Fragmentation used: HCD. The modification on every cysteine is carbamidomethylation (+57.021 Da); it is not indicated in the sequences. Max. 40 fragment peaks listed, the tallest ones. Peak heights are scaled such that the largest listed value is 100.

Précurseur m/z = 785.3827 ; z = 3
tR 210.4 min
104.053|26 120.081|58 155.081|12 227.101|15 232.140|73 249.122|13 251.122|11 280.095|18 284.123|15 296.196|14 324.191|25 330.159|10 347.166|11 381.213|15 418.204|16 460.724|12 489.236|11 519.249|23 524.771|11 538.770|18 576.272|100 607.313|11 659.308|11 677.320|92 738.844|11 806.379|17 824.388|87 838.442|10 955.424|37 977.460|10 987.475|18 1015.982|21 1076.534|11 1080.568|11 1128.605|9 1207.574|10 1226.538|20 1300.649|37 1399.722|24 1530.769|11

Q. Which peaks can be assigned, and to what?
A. y2 +GR 232.140; y3 +D 347.166; y4 +A 418.204; y5 +T 519.249; y6 +G 576.272; y7 +T 677.320; y8 +F 824.388; y9 +M 955.424; y12 +GDV 1226.538; y14^2+ +HI 738.844; y19^2+ 987.475; y20^2+ +G 1015.982; b3 +[Gln->pyro-Glu]-QLV 324.191; b4 +G 381.213; b6 +PE 607.313; b11 1128.605; b13 +GD 1300.649; b14 +V 1399.722; b15 +M 1530.769; y5-H2O^2+ 251.122; y7-H2O 659.308; y7-H2O^2+ 330.159; y8-H2O 806.379; a3 296.196; internal GP 155.081; internal PE 227.101; internal FT 249.122; internal GPE 284.123; imm M 104.053; imm F 120.081

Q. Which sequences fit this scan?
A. [Gln->pyro-Glu]-QLVGPESIAHIGDVMFTGTADGR
How sure: almost certain, 99%

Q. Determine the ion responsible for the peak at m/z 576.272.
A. The ion observed at m/z 576.272 is y6. It represents the last 6 residues (GTADGR), charge 1+.

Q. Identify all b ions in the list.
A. b3, b4, b6, b11, b13, b14 and b15.

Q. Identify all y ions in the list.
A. y2, y3, y4, y5, y6, y7, y8, y9, y12, y14, y19 and y20.